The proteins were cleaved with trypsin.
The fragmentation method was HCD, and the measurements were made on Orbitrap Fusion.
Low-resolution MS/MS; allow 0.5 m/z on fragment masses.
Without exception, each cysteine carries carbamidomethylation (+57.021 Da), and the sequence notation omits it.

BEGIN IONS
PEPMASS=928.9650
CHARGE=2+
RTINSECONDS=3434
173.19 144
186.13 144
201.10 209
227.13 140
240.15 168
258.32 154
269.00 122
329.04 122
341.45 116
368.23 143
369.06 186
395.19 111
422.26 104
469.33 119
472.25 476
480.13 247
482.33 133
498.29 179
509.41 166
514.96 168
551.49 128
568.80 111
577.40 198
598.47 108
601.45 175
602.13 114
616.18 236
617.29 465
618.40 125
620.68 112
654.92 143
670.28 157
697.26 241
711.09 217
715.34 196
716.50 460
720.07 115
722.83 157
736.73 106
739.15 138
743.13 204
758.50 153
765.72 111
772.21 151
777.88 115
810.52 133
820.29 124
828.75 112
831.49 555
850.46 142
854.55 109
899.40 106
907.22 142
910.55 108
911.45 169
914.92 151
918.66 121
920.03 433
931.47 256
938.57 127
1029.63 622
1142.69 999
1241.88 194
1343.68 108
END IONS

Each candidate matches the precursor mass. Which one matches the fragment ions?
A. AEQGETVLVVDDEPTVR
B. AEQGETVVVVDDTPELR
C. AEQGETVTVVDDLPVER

Result: A, AEQGETVLVVDDEPTVR. Matching b and y ions: 14 for A, 11 for B and 9 for C.

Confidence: 99%
Ion assignments: y4 (472.25), y5 (601.45), y6 (716.50), y7 (831.49), y9 (1029.63), y10 (1142.69), y11 (1241.88), y13^2+ (736.73), b2 (201.10), b3 (329.04), b6 (616.18), b7 (715.34), b4-18 (368.23), b5-17 (498.29), b6-18 (598.47), b7-18 (697.26), b8-18 (810.52), b9-17 (910.55), a2 (173.19), prec-18^2+ (920.03)